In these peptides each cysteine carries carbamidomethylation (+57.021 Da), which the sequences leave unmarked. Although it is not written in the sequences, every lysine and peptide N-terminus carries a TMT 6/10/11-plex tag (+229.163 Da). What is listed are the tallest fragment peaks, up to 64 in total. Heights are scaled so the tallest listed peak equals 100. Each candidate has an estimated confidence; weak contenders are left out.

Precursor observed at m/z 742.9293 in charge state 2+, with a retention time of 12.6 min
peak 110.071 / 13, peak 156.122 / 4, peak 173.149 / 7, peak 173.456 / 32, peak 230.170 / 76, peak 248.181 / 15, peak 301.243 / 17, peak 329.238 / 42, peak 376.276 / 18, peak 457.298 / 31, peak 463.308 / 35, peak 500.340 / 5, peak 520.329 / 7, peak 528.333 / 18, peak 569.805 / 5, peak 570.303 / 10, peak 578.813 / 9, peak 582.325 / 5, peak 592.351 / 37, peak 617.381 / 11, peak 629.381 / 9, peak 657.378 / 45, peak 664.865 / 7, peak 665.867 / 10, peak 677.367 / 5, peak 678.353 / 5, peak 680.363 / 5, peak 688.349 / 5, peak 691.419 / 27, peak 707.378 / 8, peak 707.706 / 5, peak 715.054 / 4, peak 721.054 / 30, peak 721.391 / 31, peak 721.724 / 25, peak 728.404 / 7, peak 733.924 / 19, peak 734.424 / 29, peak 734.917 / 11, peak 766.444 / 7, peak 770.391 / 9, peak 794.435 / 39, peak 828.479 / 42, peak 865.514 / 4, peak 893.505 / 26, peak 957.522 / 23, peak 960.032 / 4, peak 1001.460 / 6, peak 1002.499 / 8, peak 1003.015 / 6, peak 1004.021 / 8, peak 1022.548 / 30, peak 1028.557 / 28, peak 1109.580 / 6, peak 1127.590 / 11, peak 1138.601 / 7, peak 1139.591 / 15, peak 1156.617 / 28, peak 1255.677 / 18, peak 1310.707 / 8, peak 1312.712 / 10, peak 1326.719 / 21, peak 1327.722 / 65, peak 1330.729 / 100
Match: VQAEHVESK - 99%
Calculated mass: 1483.8400 Da | Error: +2.7 ppm | Protein's organism: Homo sapiens | Measured neutral mass: 1483.844 Da | Order taken from the database: none
Fragment matches: 230.170 -> whole tag; 657.378 -> b4; 329.238 -> b1; 828.479 -> y5; 794.435 -> b5; 592.351 -> y3; 463.308 -> y2; 457.298 -> b2; 1022.548 -> b7; 734.424 -> precursor-H2O 2+ iso1; 1028.557 -> y7; 1156.617 -> y8; 691.419 -> y4; 893.505 -> b6; 957.522 -> y6; 733.924 -> precursor-H2O 2+; 528.333 -> b3; 376.276 -> y1; 301.243 -> a1; 1139.591 -> y8-NH3; 110.071 -> H immonium; 570.303 -> y8-NH3 2+; 578.813 -> y8 2+; 629.381 -> a4; 1138.601 -> y8-H2O; 766.444 -> a5; 1109.580 -> b8; 500.340 -> a3; 569.805 -> y8-H2O 2+; 865.514 -> a6

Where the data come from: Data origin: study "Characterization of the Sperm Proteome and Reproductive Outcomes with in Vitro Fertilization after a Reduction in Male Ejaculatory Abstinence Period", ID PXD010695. Taxon: Homo sapiens. Sample details: material: sperm from semen; clinical group: normal. Enzyme: trypsin. Acquisition: HCD on Orbitrap Fusion.